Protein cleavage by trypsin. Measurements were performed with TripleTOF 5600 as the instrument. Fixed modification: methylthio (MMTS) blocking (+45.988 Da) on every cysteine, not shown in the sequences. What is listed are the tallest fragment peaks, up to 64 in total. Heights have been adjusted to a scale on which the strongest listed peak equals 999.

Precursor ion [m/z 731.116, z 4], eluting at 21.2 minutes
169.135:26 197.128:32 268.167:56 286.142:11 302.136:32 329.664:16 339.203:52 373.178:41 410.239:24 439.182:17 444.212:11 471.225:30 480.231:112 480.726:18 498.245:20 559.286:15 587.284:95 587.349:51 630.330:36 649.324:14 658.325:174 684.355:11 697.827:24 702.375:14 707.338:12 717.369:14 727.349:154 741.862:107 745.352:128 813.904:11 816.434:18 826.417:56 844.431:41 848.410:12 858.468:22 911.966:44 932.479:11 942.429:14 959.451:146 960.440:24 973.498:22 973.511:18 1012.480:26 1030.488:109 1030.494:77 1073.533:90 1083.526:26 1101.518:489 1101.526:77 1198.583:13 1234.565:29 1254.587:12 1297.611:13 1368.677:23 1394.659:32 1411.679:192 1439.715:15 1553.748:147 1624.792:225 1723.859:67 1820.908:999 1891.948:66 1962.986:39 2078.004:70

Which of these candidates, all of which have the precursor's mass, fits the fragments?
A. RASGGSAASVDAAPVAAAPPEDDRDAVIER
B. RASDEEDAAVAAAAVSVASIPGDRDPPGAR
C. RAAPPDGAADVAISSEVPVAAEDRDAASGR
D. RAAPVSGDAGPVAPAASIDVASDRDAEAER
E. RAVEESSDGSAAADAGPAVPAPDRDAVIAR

Option A, RASGGSAASVDAAPVAAAPPEDDRDAVIER. b and y ions that find a matching peak: 28 for A, 0 for B, 2 for C, 1 for D and 0 for E.

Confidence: near certain
Assigned peaks:
m/z 169.14: internal PV-CO
m/z 197.13: internal PV
m/z 268.17: internal APV
m/z 286.14: internal VDA
m/z 302.14: internal SVD
m/z 329.66: b(8)++
m/z 339.20: internal AAPV
m/z 373.18: b(9)++
m/z 410.24: internal PVAAA
m/z 439.18: internal PPED
m/z 471.23: y(12)+++
m/z 480.23: b(11)++
m/z 480.73: b(11)++ M+1
m/z 498.25: b(6)-H2O
m/z 559.29: a(7)
m/z 587.28: b(7)
m/z 587.35: y(5)
m/z 630.33: a(8)
m/z 649.32: b(15)++
m/z 658.33: b(8)
m/z 684.36: y(6)-H2O
m/z 697.83: y(12)-NH3++
m/z 702.38: y(6)
m/z 717.37: a(9)
m/z 727.35: b(9)-H2O
m/z 741.86: y(13)++
m/z 745.35: b(9)
m/z 816.43: a(10)
m/z 826.42: b(10)-H2O
m/z 844.43: b(10)
m/z 858.47: y(7)
m/z 942.43: b(11)-NH3
m/z 959.45: b(11)
m/z 960.44: b(11) M+1
m/z 973.50: y(19)-NH3++
m/z 973.51: y(8)
m/z 1012.48: b(12)-H2O
m/z 1030.49: b(12)
m/z 1073.53: a(13)
m/z 1083.53: b(13)-H2O
m/z 1101.53: b(13)
m/z 1198.58: b(14)
m/z 1368.68: b(16)
m/z 1394.66: y(12)-NH3
m/z 1411.68: y(12)
m/z 1439.72: b(17)
m/z 1553.75: y(14)
m/z 1624.79: y(15)
m/z 1723.86: y(16)
m/z 1820.91: y(17)
m/z 1891.95: y(18)
m/z 1962.99: y(19)
m/z 2078.00: y(20)